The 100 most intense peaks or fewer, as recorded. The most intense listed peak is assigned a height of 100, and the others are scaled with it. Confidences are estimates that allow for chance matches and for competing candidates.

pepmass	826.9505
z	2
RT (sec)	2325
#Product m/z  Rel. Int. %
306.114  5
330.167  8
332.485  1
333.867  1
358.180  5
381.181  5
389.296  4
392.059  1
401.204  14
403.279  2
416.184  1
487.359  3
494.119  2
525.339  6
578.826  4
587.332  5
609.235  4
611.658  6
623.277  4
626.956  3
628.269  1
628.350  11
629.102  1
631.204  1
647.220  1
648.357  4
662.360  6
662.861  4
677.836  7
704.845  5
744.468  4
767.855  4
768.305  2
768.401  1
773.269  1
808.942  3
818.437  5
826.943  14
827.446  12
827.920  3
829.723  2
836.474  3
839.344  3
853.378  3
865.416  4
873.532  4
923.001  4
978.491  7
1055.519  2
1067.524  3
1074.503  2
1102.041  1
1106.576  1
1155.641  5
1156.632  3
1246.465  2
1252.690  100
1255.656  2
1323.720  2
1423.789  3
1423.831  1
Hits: {"(+42.01)-STVAPPADQAADVLKK": "90%"}
Modified residues: acetylation on the N-terminus; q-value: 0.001; Residues whose order the peaks leave open: S1-V3, P6-Q9, A10-D12, V13-K16
Fragment ions: 330.167 b3 | 401.204 b4 | 487.359 y4 | 662.360 y13^2+ | 662.861 y13^2+ 13C | 744.468 y7 | 818.437 p-17^2+ | 826.943 p^2+ | 827.446 p^2+ 13C | 1155.641 y11 | 1252.690 y12 | 1323.720 y13

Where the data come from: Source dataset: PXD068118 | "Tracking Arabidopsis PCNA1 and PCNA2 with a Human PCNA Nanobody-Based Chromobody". The sample was prepared from Arabidopsis thaliana. Recorded for this sample: material: flower buds; genotype: pPCNA1-PCNA1-TagRFP expressing; treatment: pull-down with RFP-Trap; extract: formaldehyde cross-linked RFP-Trap immunoprecipitate. The digest was prepared with trypsin. The spectra were recorded on timsTOF Pro 2.